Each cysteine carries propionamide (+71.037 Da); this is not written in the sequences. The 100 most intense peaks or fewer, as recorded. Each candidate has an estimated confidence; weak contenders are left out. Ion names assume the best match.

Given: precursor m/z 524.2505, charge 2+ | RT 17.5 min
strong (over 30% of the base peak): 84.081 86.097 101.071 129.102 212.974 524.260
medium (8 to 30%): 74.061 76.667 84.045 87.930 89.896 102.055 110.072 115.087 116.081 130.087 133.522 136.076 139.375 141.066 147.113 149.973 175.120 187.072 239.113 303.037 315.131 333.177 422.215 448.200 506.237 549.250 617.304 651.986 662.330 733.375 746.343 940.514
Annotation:
147.11 → y1
333.18 → y3
448.20 → y4
549.25 → y5
662.33 → y6
733.38 → y7
187.07 → b2
315.13 → b3
129.10 → y1-18
130.09 → y1-17
422.22 → y8-18^2
74.06 → immonium T
84.05 → immonium Q-17
84.08 → immonium K-17
86.10 → immonium L/I
101.07 → immonium Q
Candidates:
  ADQALTDADK [firm, 99%]
Calculated monoisotopic mass: 1046.4880 Da | Error: -1.5 ppm | Explained intensity: 50% | Source protein: GB1/RHD3-type G domain-containing protein (LOC507055, A0AAF6DMA1) | Residues: 522-531 | Precursor neutral mass: 1046.486 Da | Residues the ladder does not order: A1-D2, A8-D9

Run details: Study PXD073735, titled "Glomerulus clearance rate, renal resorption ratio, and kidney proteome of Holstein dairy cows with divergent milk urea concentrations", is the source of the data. Material from Bos taurus was analysed. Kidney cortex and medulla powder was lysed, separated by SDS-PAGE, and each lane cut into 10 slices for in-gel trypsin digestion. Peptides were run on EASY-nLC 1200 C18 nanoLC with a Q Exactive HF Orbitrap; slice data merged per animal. Sample details: strain: German Holstein; material: kidney cortex and medulla; medium: total mixed ration, 15% crude protein. Digested with trypsin. Spectra were acquired on Q Exactive HF.